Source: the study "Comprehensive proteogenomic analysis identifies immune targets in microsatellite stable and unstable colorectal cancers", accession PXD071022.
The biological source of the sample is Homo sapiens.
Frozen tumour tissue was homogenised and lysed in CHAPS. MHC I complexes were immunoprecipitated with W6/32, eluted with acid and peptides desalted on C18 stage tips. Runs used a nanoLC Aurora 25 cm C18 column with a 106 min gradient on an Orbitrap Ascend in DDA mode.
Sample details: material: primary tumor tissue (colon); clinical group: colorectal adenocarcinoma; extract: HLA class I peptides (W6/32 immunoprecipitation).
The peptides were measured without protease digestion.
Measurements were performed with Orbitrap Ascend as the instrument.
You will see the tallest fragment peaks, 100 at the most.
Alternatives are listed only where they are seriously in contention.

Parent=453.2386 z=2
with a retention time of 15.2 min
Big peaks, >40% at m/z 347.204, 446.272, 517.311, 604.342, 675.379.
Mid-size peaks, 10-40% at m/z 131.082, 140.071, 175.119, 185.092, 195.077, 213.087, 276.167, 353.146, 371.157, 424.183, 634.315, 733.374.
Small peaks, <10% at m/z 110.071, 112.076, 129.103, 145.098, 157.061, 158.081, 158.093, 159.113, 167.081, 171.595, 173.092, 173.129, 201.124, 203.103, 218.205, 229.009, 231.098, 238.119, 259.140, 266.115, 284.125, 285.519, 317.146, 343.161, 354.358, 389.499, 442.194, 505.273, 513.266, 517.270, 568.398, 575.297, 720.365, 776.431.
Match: ETASAVATR (99%)
Modifications: none | Calculated mass: 904.4614 Da | Error: +1.4 ppm | Explained intensity: 68% | Bonds covered: 8 of 8 | Source protein: Nuclear receptor coactivator 7 (NCOA7, Q8NI08) | Position in protein: 29-37 | Residues whose order the peaks leave open: none
Annotated peaks:
145.098 TA-CO internal
158.093 y(1)-NH3
173.092 TA internal
175.119 y(1)
203.103 a(2)
213.087 b(2)-H2O
231.098 b(2)
259.140 y(2)-NH3
276.167 y(2)
284.125 b(3)-H2O
347.204 y(3)
371.157 b(4)-H2O
442.194 b(5)-H2O
446.272 y(4)
517.311 y(5)
604.342 y(6)
675.379 y(7)
776.431 y(8)